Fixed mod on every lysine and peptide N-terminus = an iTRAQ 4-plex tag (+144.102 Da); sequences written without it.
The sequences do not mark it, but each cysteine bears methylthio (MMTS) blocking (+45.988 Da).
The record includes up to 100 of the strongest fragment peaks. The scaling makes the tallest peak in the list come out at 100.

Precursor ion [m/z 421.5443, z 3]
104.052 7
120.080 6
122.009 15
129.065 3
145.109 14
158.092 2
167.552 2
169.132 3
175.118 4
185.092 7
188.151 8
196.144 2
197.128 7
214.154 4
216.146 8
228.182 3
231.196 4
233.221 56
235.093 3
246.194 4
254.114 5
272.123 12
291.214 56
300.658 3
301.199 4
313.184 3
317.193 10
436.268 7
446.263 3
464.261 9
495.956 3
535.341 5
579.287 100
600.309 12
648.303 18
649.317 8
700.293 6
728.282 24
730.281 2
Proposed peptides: {"ATFDCLMK": "secure"}
Chemical formula: C49[13C]6H91N11[15N]2O14S3 | Theoretical neutral mass: 1261.6113 Da | Mass error: -0.1 ppm | Intensity explained: 58% | Bond coverage: 6 of 7 | Neutral mass: 1261.611 Da
Matched peaks:
291.214: y1
535.341: y3
216.146: b1
317.193: b2
464.261: b3
579.287: b4
728.282: b5
188.151: a1
436.268: a3
700.293: a5
104.052: imm(M)
120.080: imm(F)
145.109: whole tag

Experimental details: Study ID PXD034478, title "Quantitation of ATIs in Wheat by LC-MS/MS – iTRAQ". The study covers Triticum aestivum and Triticum turgidum subsp. durum. Sample details: material: wholemeal flour (grain); extract: total extractable protein (50% 1-propanol, Tris-HCl, DTT), tryptic peptides; itraq mix: control cultivar (114, 116) and ATI-silenced line (115, 117). Protein cleavage by trypsin. Measurements were performed with Q Exactive HF as the instrument.